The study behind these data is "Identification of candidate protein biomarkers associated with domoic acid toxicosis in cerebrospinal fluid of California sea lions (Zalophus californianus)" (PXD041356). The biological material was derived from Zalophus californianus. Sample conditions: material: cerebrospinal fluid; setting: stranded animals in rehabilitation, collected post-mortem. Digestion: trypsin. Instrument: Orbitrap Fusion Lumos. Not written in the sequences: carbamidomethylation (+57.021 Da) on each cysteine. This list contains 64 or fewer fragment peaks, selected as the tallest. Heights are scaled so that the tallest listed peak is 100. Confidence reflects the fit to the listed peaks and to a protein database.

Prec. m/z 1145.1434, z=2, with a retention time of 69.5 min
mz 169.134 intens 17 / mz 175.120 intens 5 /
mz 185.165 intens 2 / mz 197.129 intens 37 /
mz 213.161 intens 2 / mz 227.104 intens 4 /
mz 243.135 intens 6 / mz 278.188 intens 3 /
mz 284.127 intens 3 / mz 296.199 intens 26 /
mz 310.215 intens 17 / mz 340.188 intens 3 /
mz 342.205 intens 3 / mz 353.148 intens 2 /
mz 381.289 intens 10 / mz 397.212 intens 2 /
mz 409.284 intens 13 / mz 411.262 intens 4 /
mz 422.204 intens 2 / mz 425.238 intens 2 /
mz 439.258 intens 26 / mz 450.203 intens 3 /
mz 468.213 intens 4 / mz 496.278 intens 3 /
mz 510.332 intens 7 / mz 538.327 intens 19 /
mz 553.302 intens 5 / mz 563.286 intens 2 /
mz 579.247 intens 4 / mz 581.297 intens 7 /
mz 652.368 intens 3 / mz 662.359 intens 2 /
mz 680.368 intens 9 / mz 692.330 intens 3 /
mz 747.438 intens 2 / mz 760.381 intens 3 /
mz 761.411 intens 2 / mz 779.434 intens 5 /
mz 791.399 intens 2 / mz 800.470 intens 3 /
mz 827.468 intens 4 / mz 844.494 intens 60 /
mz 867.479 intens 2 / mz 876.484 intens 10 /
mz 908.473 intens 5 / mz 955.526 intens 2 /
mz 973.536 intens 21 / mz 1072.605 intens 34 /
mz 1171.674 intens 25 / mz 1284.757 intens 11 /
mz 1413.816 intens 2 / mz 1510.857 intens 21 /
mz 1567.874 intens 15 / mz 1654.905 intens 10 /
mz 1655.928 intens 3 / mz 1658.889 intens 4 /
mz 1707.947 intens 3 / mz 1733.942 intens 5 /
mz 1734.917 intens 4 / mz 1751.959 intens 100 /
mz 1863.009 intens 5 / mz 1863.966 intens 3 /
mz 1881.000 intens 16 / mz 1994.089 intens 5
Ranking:
1. VPVIEPSGPELVVEPGTTVTLR, 99%
PTMs: none
Chemical formula: C103H173N25O33
Precursor mass error: +4.1 ppm
Explained intensity: 89%
Bond coverage: 15 of 21
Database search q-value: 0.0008
From protein: Macrophage colony-stimulating factor 1 receptor (CSF1R, A0A6J2DXF5)
Residues: 20-41
Species: Zalophus californianus
Observed mass: 2288.272 Da
Cleavage: one end was not made by the enzyme
Residues whose order the peaks leave open: V1-P2, G16-L21
Annotated peaks: y17 = 1751.96, y8 = 844.49, b2 = 197.13, y10 = 1072.61, b3 = 296.20, internal-PVIE = 439.26, y11 = 1171.67, y14 = 1510.86, y9 = 973.54, b5 = 538.33, a2 = 169.13, internal-PVI = 310.22, y18 = 1881.00, y15 = 1567.87, b4 = 409.28, y12 = 1284.76, a4 = 381.29, b9 = 876.48, y16 = 1654.91, internal-PSGPEL = 581.30, a5 = 510.33, internal-IE = 243.14, y19 = 1994.09, b8 = 779.43, y1 = 175.12, y18-H2O = 1863.01, y17-H2O = 1733.94, y8-NH3 = 827.47, internal-EP = 227.10, internal-PSGPE = 468.21, internal-VIE = 342.21, y18-NH3 = 1863.97, b3-H2O = 278.19, internal-IEP = 340.19, internal-GPE = 284.13, y9-H2O = 955.53, internal-VI-CO = 185.17, y7 = 747.44, internal-VI = 213.16, y13 = 1413.82, internal-GPEL = 397.21, y17-H2O^2 = 867.48